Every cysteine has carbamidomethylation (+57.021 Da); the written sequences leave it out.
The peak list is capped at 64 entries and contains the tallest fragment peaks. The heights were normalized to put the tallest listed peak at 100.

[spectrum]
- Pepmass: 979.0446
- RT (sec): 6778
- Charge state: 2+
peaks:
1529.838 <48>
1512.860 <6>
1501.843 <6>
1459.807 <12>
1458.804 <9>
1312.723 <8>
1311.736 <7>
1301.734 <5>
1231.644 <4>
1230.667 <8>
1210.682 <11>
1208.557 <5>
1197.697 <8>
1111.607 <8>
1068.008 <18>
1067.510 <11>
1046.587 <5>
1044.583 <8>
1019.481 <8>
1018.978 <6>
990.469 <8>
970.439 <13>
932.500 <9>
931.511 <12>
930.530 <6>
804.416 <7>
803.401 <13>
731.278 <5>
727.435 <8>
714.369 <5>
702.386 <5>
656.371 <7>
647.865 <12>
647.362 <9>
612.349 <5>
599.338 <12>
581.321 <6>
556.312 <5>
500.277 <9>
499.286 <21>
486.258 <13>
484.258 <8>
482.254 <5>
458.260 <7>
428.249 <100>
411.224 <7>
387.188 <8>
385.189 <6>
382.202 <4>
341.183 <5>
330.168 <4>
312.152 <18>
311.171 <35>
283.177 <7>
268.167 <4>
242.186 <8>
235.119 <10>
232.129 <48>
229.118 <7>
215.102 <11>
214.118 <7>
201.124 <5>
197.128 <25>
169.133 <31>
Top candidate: VETGVLKPGMVVTFAPVNV
Confidence: very high
PTMs: none | Formula: C90H149N21O25S | Precursor error: -0.4 ppm | Cleavages seen: 12 of 18 | Precursor neutral mass: 1956.075 Da | Peptide ends: one end was not made by the enzyme | Residues whose order the peaks leave open: V1-E2, P8-V11, P16-V17, N18-V19
Fragment ions: 232.13: y2 | 428.25: y4 | 499.29: y5 | 1230.67: y12 | 229.12: b2 | 330.17: b3 | 387.19: b4 | 486.26: b5 | 599.34: b6 | 727.44: b7 | 1111.61: b11 | 556.31: b11 2+ | 1210.68: b12 | 1311.74: b13 | 656.37: b13 2+ | 1458.80: b14 | 1529.84: b15 | 214.12: y2-H2O | 215.10: y2-NH3 | 411.22: y4-NH3 | 482.25: y5-NH3 | 312.15: b3-H2O | 581.32: b6-H2O | 647.36: b13-H2O 2+ | 647.87: b13-NH3 2+ | 201.12: a2 | 458.26: a5 | 1501.84: a15 | 169.13: internal PV-CO | 197.13: internal PV | 242.19: internal LK | 268.17: internal APV | 283.18: internal KPG | 311.17: internal PVN | 385.19: internal PGMV | 484.26: internal PGMVV | 1459.81: b14 M+1

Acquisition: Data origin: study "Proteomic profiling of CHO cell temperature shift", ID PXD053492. Sample organism: Cricetulus griseus. The sample: strain: CHO-K1 (monoclonal antibody producing); material: cells; medium: SFM-II; treatment: temperature shift to 31 °C. Cleaved with trypsin. MS/MS on Orbitrap Eclipse, fragmentation by HCD.